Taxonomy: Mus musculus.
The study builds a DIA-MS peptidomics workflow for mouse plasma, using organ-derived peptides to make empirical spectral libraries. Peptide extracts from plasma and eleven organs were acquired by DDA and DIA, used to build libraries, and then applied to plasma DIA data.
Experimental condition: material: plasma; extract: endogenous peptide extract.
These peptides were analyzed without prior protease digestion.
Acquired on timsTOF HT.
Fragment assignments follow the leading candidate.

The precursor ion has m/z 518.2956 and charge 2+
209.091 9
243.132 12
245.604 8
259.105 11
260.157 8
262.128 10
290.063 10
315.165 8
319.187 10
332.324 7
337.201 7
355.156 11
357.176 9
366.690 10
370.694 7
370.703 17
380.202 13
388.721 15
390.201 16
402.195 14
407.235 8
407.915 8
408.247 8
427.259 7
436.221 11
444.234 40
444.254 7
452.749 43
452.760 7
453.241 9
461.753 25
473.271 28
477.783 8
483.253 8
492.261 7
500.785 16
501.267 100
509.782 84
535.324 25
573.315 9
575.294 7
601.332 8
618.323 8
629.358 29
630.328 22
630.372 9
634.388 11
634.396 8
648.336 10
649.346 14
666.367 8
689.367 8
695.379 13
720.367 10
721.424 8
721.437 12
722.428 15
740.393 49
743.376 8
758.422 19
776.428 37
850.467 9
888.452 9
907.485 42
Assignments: 260.157 [y2], 407.235 [y3], 535.324 [y4], 634.388 [y5], 721.424 [y6], 850.467 [y7], 907.485 [y8], 315.165 [b3], 402.195 [b4], 501.267 [b5], 629.358 [b6], 776.428 [b7], 388.721 [b7(2+)], 452.749 [b8(2+)], 243.132 [y2-NH3], 390.201 [y3-NH3], 483.253 [b5-H2O], 758.422 [b7-H2O], 380.202 [b7-NH3(2+)], 444.234 [b8-NH3(2+)], 473.271 [a5], 509.782 [precursor-NH3(2+)]
Candidate: KGESVKFQL (near certain)
PTMs: none
Molecular formula: C47H78N12O14
Calculated mass: 1034.5760 Da
Bond coverage: 8 of 8
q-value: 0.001
Neutral mass: 1034.577 Da